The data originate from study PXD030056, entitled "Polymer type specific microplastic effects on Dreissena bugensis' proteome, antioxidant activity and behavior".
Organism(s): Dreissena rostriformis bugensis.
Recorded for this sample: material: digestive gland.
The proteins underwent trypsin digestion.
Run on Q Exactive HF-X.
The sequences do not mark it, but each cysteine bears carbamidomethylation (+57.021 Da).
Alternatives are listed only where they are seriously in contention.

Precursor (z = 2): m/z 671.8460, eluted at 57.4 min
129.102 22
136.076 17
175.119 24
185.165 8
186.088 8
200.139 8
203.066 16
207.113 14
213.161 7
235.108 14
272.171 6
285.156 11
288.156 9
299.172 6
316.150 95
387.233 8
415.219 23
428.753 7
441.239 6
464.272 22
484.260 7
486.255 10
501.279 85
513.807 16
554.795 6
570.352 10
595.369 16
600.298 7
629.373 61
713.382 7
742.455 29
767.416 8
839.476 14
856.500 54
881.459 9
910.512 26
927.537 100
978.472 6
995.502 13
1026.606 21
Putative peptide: YALNNGDHGIIR
Assignment confidence: confident
Monoisotopic mass: 1341.6789 Da; Mass error: -1.1 ppm; Explained intensity: 15%; Bond coverage: 6 of 11; Observed mass: 1341.677 Da; Order not fixed by the main ion series: Y1-A2, G6-D7, H8-I11
Fragment assignments: [(175.119, "y_1 +R"), (595.369, "y_5"), (767.416, "y_7 +GD"), (881.459, "y_8 +N"), (995.502, "y_9 +N"), (554.795, "y_10++ +L"), (235.108, "b_2 +YA"), (978.472, "y_9-NH3"), (207.113, "a_2"), (136.076, "imm(Y)")]